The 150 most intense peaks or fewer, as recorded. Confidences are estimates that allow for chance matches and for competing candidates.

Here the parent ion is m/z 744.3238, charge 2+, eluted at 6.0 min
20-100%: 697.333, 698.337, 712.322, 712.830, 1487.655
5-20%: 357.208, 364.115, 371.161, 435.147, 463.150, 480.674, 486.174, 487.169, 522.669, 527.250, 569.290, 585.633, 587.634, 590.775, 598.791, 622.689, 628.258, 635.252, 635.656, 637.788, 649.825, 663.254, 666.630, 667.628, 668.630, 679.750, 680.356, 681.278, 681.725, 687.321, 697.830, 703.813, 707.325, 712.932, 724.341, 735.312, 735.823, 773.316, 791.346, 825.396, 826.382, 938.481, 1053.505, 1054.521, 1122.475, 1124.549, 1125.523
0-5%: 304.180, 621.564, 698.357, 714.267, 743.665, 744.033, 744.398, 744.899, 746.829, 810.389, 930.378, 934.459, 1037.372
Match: SEM(ox)ADLQQEHQR
Posterior probability: 0.99
Chemical formula: C58H94N20O24S; Theoretical neutral mass: 1486.6471 Da; Intensity explained: 41%; Bonds covered: 6 of 11; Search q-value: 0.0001; Source protein: Kinesin-like protein (KIF3A, A0AAA9SDE6); Residues: 558-569; Organism: Bos taurus; Neutral mass: 1486.633 Da; Residues whose order the peaks leave open: S1-M3, E9-R12
Matched peaks: 569.290 -> y(4); 697.333 -> y(5); 825.396 -> y(6); 938.481 -> y(7); 1053.505 -> y(8); 527.250 -> y(8)^2; 1124.549 -> y(9); 364.115 -> b(3); 435.147 -> b(4); 663.254 -> b(6); 773.316 -> b(7)-H2O; 735.312 -> p-H2O^2; 735.823 -> p-NH3^2; 1487.655 -> p; 463.150 -> int. EM(ox)AD; 698.337 -> y(5) isotope

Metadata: Sample species: Bos taurus. The study compares the proteome of bovine embryos developed in vivo (recovered from superovulated, inseminated donors) with embryos produced in vitro, to assess the maternal contribution to early development. Pools of 4 grade-1 embryos at five stages (4-6 cell, 8-12 cell, morula, compact morula, blastocyst) were analysed by label-free quantitative nanoLC-MS/MS, with 3-4 pools per origin and stage. Protease for the digest: trypsin. The data come from timsTOF.